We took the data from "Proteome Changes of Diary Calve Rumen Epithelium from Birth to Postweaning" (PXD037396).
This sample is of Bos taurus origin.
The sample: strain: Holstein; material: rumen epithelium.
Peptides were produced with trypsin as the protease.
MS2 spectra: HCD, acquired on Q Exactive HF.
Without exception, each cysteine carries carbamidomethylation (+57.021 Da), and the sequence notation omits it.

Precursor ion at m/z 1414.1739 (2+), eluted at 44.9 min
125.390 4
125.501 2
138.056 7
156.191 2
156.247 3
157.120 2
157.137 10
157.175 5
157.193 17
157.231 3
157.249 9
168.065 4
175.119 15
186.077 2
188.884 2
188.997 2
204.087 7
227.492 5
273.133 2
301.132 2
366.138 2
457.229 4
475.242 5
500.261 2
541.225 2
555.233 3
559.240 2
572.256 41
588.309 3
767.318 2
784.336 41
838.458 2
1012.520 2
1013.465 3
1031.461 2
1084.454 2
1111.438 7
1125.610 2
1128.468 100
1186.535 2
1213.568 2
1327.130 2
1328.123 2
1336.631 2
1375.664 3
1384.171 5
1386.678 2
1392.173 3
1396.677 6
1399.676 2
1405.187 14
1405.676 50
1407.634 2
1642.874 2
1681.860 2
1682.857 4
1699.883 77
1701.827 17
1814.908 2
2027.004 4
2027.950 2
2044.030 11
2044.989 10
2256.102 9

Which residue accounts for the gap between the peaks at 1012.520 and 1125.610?
The gap amounts to 113.090; the matching residue is leucine or isoleucine (L/I) at residue mass 113.084.

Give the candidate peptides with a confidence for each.
  NWRDPDQTDGPGLSYLSSHIANVER [confident, 99%]

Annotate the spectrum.
  1128.468 b9
  1699.883 y16
  1405.676 p-NH3++
  784.336 b6
  572.256 b4
  175.119 y1
  1405.187 p-H2O++
  2044.030 y19
  2256.102 y21
  1111.438 b9-NH3
  457.229 b3
  1682.857 y16-NH3
  2027.004 y19-NH3
  588.309 y5
  555.233 b4-NH3
  1814.908 y17
  1681.860 y16-H2O
  1642.874 y15
  838.458 y7
  1012.520 y9
  767.318 b6-NH3
  1327.130 b24++
  1125.610 y10
  273.133 a2
  301.132 b2

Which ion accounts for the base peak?
m/z 1128.468, ion b9, the first 9 residues (NWRDPDQTD), charge 1+.

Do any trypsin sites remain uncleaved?
The missed-cleavage count is 1, with no cut after R3.

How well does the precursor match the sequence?
Referenced to the computed m/z of 1414.1733, the error is +0.4 ppm.